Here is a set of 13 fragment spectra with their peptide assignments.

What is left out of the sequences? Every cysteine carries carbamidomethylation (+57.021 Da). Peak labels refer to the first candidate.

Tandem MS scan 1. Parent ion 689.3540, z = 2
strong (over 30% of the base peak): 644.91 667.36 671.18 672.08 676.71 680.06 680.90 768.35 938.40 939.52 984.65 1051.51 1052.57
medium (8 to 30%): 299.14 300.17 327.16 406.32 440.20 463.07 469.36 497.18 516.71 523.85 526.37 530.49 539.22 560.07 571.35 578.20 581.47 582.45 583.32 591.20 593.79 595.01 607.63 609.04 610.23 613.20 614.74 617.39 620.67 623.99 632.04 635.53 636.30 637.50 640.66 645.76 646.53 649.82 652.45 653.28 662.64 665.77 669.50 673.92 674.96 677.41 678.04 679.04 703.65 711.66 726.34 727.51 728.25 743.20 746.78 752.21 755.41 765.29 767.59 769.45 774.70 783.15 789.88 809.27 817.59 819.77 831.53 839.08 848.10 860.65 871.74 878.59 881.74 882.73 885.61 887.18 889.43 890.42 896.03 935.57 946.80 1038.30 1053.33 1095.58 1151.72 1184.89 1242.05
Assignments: 299.14 -> a2, 327.16 -> b2, 406.32 -> y4, 440.20 -> b3, 497.18 -> b4, 610.23 -> b5, 667.36 -> y6, 680.06 -> p-H2O 2+, 768.35 -> y7, 769.45 -> y7 isotope, 938.40 -> y9, 939.52 -> y9 isotope, 1051.51 -> y10, 1052.57 -> y10 isotope
Candidate: YYLGLTNFTTGK (99%)
Formula: C65H96N14O19

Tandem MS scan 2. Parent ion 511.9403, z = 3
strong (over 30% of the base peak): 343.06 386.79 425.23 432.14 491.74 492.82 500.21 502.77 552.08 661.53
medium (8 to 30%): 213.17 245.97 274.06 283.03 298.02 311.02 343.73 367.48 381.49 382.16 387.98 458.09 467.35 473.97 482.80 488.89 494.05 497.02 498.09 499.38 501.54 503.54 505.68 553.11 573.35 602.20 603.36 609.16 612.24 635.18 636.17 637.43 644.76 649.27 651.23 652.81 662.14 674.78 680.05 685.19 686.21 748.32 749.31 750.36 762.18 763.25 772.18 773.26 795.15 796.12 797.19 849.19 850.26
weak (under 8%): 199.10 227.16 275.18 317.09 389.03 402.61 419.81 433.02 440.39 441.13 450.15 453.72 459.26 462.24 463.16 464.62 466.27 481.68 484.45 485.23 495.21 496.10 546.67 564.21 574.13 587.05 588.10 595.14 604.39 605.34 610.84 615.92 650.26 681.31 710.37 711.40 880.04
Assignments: 245.97 -> y2, 311.02 -> b2, 317.09 -> y3, 343.06 -> y7 2+, 386.79 -> y8 2+, 425.23 -> b7 2+, 491.74 -> y10 2+, 500.21 -> b9-H2O 2+, 552.08 -> b4, 553.11 -> b4 isotope, 588.10 -> y6, 609.16 -> b11 2+, 612.24 -> y12 2+, 644.76 -> b12 2+, 685.19 -> y7, 686.21 -> y7 isotope, 762.18 -> b6, 763.25 -> b6 isotope, 772.18 -> y8, 773.26 -> y8 isotope, 849.19 -> b7, 850.26 -> b7 isotope
Candidate: FYLQPLSPAEAAAR (99%)
Formula: C71H108N18O20

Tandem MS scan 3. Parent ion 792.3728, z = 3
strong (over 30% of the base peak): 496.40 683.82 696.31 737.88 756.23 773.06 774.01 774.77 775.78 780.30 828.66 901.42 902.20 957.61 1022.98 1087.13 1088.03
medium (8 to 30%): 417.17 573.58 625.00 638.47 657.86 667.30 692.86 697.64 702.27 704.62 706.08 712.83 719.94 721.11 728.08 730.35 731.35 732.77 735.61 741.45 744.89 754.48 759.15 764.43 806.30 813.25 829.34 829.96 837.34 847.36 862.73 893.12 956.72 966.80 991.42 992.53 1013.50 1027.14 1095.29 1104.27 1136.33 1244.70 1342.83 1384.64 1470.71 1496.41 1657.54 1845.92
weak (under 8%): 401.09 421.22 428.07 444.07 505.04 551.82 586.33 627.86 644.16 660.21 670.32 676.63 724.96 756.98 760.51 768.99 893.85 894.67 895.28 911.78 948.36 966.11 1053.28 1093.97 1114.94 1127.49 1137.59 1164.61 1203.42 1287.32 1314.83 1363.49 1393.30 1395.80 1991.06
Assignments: 417.17 -> y10 3+ or a4, 496.40 -> y8 2+, 625.00 -> y10 2+, 683.82 -> b12-H2O 2+, 692.86 -> b12 2+, 702.27 -> b6, 730.35 -> y6-NH3, 731.35 -> y6-NH3 isotope, 737.88 -> y12 2+, 741.45 -> b13 2+, 764.43 -> y13-H2O 2+, 773.06 -> y13 2+, 806.30 -> b14-NH3 2+ or b14-H2O 2+, 813.25 -> b7-NH3, 837.34 -> y14 2+, 893.12 -> y15-H2O 2+, 901.42 -> b8, 902.20 -> y15 2+, 966.11 -> y16 2+, 991.42 -> y8, 1013.50 -> y17-H2O 2+, 1022.98 -> y17 2+, 1087.13 -> y18 2+, 1114.94 -> b19 2+, 1127.49 -> b10, 1137.59 -> y19 2+, 1384.64 -> b12
Candidate: TTELQEQAPEKEPM[Oxidation]TQDQQK (99%)
Formula: C97H159N27O40S

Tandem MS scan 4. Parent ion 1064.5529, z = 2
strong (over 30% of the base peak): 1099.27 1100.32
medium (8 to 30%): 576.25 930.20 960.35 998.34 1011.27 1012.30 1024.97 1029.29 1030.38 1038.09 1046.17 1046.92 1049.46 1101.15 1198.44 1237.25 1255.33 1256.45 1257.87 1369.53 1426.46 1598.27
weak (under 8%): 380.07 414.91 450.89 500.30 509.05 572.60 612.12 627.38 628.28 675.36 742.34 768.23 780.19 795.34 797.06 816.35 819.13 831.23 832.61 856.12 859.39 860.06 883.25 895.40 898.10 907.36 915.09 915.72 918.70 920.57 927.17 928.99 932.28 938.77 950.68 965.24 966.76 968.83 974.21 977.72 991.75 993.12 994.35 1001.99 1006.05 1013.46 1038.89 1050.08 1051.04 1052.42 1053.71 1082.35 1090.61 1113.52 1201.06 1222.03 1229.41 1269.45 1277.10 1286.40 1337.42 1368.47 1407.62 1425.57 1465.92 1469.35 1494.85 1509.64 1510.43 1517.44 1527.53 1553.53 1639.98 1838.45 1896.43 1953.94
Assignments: 576.25 -> y6, 628.28 -> y14 2+, 856.12 -> b9-NH3, 860.06 -> y9, 930.20 -> b10, 1011.27 -> b11-H2O, 1029.29 -> b11, 1030.38 -> b11 isotope, 1082.35 -> y12-NH3, 1099.27 -> y12, 1100.32 -> y12 isotope, 1198.44 -> y13, 1255.33 -> y14, 1256.45 -> y14 isotope, 1368.47 -> y15, 1407.62 -> y16-H2O, 1509.64 -> y17-NH3, 1953.94 -> b22
Candidate: DTSVQATGLGVPAANAVSGSIGR (99%)
Formula: C88H150N28O33

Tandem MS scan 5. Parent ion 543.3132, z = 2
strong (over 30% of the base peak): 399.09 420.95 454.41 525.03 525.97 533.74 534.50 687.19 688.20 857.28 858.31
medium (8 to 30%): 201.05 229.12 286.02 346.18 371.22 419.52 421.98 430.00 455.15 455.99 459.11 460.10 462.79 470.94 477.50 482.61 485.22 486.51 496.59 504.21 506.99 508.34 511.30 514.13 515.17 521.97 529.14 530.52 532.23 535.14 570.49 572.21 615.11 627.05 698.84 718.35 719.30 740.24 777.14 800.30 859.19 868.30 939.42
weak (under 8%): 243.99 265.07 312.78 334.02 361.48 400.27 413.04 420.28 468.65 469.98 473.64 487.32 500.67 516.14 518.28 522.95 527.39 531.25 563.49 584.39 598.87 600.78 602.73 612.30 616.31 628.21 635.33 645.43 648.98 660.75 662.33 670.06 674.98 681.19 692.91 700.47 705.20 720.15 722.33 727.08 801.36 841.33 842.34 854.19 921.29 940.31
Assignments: 201.05 -> a2 or y2-NH3, 286.02 -> b3, 346.18 -> y3, 399.09 -> b4, 400.27 -> b4 isotope, 459.11 -> y4, 514.13 -> b5, 572.21 -> y5, 687.19 -> y6, 688.20 -> y6 isotope, 722.33 -> b7-H2O, 740.24 -> b7, 800.30 -> y7, 801.36 -> y7 isotope, 857.28 -> y8, 858.31 -> y8 isotope, 868.30 -> b8, 921.29 -> b9-H2O, 939.42 -> b9, 940.31 -> b9 isotope
Candidate: DLGLDLIQAK (99%)
Formula: C48H84N12O16

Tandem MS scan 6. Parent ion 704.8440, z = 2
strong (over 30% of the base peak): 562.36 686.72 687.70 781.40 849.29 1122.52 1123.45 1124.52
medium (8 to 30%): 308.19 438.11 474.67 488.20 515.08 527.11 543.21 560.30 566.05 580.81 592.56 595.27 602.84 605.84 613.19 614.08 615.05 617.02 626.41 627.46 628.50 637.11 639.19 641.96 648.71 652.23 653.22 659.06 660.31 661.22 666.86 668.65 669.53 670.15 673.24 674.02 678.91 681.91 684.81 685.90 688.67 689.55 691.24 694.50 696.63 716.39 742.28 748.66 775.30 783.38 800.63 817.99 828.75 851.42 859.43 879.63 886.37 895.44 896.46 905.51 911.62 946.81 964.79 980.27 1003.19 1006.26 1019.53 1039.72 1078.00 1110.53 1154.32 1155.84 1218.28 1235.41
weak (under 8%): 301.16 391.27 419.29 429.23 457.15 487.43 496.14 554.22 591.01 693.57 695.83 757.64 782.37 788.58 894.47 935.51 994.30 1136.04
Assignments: 419.29 -> a4, 429.23 -> b4-H2O, 487.43 -> y5, 560.30 -> b5, 691.24 -> y7, 695.83 -> p-H2O 2+, 775.30 -> b8, 849.29 -> y9, 894.47 -> a9, 1019.53 -> y11 or b10
Candidate: ELM[Oxidation]GLTGGFPGGEK (90%)
Formula: C61H97N15O21S

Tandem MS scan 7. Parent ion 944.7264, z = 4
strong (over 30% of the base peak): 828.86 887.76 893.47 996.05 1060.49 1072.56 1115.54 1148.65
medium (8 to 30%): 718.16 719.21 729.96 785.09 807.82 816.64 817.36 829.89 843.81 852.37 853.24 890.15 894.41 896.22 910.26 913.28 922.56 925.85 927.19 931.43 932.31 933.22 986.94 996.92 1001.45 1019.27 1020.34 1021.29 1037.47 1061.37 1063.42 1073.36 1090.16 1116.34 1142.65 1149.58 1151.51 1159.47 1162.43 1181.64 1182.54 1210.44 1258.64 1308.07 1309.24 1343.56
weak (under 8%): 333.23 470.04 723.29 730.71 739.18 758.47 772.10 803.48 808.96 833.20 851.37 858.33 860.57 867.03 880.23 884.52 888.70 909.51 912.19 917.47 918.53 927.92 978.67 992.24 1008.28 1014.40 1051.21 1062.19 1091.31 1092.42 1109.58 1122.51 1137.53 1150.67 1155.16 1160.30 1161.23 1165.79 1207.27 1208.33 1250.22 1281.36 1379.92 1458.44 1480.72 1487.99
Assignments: 333.23 -> y3, 718.16 -> y7, 729.96 -> y15 2+, 817.36 -> y8, 828.86 -> y17 2+, 852.37 -> b18 2+, 887.76 -> b19 2+, 893.47 -> y18 2+ or b9-NH3, 922.56 -> b20-H2O 2+, 931.43 -> b20 2+, 986.94 -> b21-H2O 2+, 996.05 -> b21 2+, 1001.45 -> y20 2+ or y10-H2O, 1037.47 -> y21 2+, 1060.49 -> b22 2+, 1072.56 -> y22 2+, 1159.47 -> b24 2+, 1165.79 -> y24 2+, 1208.33 -> b25 2+, 1258.64 -> b26 2+, 1308.07 -> b27 2+, 1343.56 -> b28 2+ or y14-H2O
Candidate: SPDVAPQSKPEAPAASVAASEEPTPTVAASDVSQAVVSK (99%)
Formula: C161H263N43O61

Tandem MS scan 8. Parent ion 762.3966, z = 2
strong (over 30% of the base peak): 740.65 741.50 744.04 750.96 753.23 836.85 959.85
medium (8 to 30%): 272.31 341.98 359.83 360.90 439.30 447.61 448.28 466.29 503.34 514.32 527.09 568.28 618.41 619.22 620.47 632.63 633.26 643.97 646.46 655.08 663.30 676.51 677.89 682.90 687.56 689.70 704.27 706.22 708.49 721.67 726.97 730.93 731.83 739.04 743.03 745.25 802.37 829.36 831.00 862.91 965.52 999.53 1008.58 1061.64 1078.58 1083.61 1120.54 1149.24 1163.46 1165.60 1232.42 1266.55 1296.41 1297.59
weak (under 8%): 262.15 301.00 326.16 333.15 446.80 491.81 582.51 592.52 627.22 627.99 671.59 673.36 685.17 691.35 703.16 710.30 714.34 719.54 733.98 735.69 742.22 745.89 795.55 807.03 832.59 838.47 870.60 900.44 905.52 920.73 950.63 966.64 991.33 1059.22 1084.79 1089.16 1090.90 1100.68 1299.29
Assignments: 262.15 -> y2, 333.15 -> y3, 687.56 -> y7, 741.50 -> y8-NH3, 753.23 -> p-H2O 2+, 905.52 -> y9, 965.52 -> b9, 966.64 -> b9 isotope, 1061.64 -> b10-NH3, 1078.58 -> b10
Candidate: VQFDEFAAGLLASR (90%)
Formula: C69H106N18O21

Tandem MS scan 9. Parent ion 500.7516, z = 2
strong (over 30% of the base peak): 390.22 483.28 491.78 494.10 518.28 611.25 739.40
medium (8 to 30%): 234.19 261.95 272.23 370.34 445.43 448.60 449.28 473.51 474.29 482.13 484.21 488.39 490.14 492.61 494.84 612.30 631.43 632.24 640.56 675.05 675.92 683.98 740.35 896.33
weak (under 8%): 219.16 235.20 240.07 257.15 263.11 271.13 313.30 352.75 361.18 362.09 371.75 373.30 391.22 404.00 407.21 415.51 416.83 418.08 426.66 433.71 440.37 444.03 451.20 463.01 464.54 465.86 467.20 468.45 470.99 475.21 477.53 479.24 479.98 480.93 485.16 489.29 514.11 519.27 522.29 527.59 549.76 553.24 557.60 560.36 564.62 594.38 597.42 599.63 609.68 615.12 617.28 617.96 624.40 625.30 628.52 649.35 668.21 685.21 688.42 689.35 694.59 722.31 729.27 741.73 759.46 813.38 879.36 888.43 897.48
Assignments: 234.19 -> a2, 272.23 -> y2, 370.34 -> y6 2+, 390.22 -> b3, 391.22 -> b3 isotope, 483.28 -> y4, 484.21 -> y4 isotope, 491.78 -> p-H2O 2+, 518.28 -> b4, 519.27 -> b4 isotope, 611.25 -> y5, 612.30 -> y5 isotope, 729.27 -> b6, 739.40 -> y6, 740.35 -> y6 isotope
Candidate: NFQQPNPR (99%)
Formula: C43H65N15O13

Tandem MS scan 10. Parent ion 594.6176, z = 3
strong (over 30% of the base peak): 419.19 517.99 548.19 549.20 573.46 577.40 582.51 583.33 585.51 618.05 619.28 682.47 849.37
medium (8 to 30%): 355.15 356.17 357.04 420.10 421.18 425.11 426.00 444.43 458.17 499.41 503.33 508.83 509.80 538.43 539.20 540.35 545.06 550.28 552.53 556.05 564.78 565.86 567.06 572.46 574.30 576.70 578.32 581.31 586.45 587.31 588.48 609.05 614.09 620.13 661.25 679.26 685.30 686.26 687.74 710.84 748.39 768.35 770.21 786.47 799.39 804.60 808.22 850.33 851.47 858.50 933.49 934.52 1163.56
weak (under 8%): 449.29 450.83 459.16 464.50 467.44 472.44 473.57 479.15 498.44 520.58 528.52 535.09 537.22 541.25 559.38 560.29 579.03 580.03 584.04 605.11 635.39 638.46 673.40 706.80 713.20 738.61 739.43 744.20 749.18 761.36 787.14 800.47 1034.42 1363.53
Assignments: 419.19 -> y3, 420.10 -> y3 isotope, 425.11 -> y7 2+ or b4-H2O, 458.17 -> b8-H2O 2+, 467.44 -> b8 2+, 508.83 -> b9-H2O 2+, 517.99 -> b9 2+, 540.35 -> y9-H2O 2+, 548.19 -> y4, 573.46 -> b10-H2O 2+, 582.51 -> b10 2+, 614.09 -> y10 2+, 618.05 -> b11 2+, 619.28 -> y5, 620.13 -> y5 isotope, 673.40 -> b12-H2O 2+, 682.47 -> b12 2+, 685.30 -> b6, 686.26 -> b6 isotope, 748.39 -> y6, 761.36 -> y13-H2O 2+, 768.35 -> b7-H2O, 770.21 -> y13 2+, 786.47 -> b7, 804.60 -> b14 2+, 849.37 -> y7, 850.33 -> y7 isotope, 933.49 -> b8, 934.52 -> b8 isotope, 1034.42 -> b9, 1163.56 -> b10, 1363.53 -> b12
Candidate: QNSLLETFTEAEPM[Oxidation]R (99%)
Formula: C75H120N20O28S

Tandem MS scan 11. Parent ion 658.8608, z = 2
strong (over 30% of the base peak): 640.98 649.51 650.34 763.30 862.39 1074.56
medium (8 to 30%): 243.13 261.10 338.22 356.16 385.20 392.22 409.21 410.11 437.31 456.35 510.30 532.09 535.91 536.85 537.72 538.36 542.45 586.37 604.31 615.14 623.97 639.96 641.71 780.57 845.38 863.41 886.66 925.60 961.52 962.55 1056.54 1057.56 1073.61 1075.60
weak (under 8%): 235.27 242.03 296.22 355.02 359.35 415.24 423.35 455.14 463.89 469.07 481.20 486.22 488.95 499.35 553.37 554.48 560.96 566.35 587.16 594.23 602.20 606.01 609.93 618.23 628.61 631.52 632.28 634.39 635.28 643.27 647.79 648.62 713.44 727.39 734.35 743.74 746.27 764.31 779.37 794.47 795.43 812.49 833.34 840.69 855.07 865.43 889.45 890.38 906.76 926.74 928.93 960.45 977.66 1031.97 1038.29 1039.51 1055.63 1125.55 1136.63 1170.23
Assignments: 243.13 -> b2, 261.10 -> y2, 338.22 -> b3-H2O, 356.16 -> b3, 392.22 -> y3, 437.31 -> b4-H2O, 634.39 -> y5, 649.51 -> p-H2O 2+, 746.27 -> y6-NH3, 763.30 -> y6, 764.31 -> y6 isotope, 794.47 -> b7-H2O, 795.43 -> b7-H2O isotope, 812.49 -> b7, 845.38 -> y7-NH3, 862.39 -> y7, 863.41 -> y7 isotope, 925.60 -> b8, 926.74 -> b8 isotope, 961.52 -> y8, 1056.54 -> b9, 1074.56 -> y9, 1075.60 -> y9 isotope
Candidate: ELIVVEEIMNK (99%)
Formula: C58H101N13O19S

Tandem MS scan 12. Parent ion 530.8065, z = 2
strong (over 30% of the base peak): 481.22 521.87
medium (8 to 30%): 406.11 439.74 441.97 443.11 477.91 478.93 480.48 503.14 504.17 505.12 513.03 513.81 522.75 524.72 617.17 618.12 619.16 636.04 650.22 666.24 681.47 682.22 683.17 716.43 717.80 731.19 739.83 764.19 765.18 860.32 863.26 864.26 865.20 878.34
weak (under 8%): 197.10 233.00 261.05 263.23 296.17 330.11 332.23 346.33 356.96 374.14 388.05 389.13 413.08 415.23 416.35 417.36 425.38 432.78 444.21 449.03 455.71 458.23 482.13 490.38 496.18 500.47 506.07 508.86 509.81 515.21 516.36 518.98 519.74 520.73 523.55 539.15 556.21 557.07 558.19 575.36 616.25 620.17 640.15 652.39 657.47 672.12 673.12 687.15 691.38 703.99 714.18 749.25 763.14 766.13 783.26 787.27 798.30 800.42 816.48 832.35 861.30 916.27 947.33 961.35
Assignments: 261.05 -> y2, 330.11 -> b3, 374.14 -> y3, 443.11 -> b4, 444.21 -> b4 isotope, 505.12 -> y4, 506.07 -> y4 isotope, 521.87 -> p-H2O 2+, 556.21 -> b5, 618.12 -> y5, 619.16 -> y5 isotope, 687.15 -> b6, 731.19 -> y6, 800.42 -> b7, 860.32 -> y7, 861.30 -> y7 isotope, 947.33 -> y8
Candidate: ISELIMLNK (90%)
Formula: C47H85N11O14S

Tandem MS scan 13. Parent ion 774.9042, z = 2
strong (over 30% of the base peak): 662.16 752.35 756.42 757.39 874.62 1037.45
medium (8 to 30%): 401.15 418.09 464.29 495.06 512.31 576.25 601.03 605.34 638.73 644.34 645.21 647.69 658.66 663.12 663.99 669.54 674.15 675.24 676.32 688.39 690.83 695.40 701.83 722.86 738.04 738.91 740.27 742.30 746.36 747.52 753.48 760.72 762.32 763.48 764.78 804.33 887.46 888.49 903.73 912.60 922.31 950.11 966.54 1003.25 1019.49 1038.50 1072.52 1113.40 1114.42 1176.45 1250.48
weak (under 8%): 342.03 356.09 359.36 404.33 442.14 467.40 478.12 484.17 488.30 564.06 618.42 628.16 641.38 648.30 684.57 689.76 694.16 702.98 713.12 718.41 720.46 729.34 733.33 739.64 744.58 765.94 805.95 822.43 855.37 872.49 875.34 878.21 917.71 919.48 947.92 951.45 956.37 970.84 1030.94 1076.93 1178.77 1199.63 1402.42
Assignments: 484.17 -> a5, 495.06 -> b5-NH3, 512.31 -> b5, 605.34 -> y6, 645.21 -> y7-NH3, 662.16 -> y7, 663.12 -> y7 isotope, 675.24 -> b6, 689.76 -> y13 2+, 746.36 -> y14 2+ or a7, 756.42 -> b7-H2O, 757.39 -> b7-NH3 or y8-H2O, 874.62 -> y9, 887.46 -> b8, 1019.49 -> y10-H2O, 1037.45 -> y10, 1038.50 -> y10 isotope
Candidate: GINQVYVIGGDGTQK (99%)
Formula: C67H109N19O23

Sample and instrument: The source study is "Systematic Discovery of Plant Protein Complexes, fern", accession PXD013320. Source species: Ceratopteris richardii. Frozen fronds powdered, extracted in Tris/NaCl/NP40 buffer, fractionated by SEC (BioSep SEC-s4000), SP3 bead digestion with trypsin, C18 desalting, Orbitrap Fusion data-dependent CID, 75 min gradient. Protease used: trypsin. Tandem mass spectra were obtained on Orbitrap Fusion. Fragment masses are of low resolution, good to about 0.5 m/z.